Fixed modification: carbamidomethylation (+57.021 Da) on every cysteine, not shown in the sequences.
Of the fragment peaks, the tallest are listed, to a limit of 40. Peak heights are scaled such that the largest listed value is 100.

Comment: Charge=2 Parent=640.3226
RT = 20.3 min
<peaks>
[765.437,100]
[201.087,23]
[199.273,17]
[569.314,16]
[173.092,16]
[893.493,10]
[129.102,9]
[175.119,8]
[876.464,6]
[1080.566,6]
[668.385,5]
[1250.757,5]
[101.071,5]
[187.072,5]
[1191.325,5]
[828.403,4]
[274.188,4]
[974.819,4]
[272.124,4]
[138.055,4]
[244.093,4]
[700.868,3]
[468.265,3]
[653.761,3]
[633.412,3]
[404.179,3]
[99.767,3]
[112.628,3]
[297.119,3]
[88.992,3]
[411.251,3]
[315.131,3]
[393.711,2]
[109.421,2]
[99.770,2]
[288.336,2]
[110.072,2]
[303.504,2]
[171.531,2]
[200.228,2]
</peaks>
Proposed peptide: AEADQPVTGHVR [confident]
Mods: none | Theoretical neutral mass: 1278.6317 Da | Precursor error: -0.8 ppm | Intensity explained: 70% | Cleavages seen: 10 of 11 | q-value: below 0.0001 | Source protein: Coatomer subunit beta (A0A3Q0KKR9) | Organism: Schistosoma mansoni
Assigned peaks:
* 175.119 = y1
* 274.188 = y2
* 411.251 = y3
* 468.265 = y4
* 569.314 = y5
* 668.385 = y6
* 765.437 = y7
* 893.493 = y8
* 201.087 = b2
* 272.124 = b3
* 876.464 = y8-NH3
* 173.092 = a2
* 187.072 = internal AD
* 244.093 = internal DQ
* 315.131 = internal ADQ
* 101.071 = imm. Q
* 110.072 = imm. H

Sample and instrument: Sample organism: Schistosoma mansoni. Recorded for this sample: material: esophageal fragment; time: adult, 45 days after mouse infection. Proteins were digested with trypsin.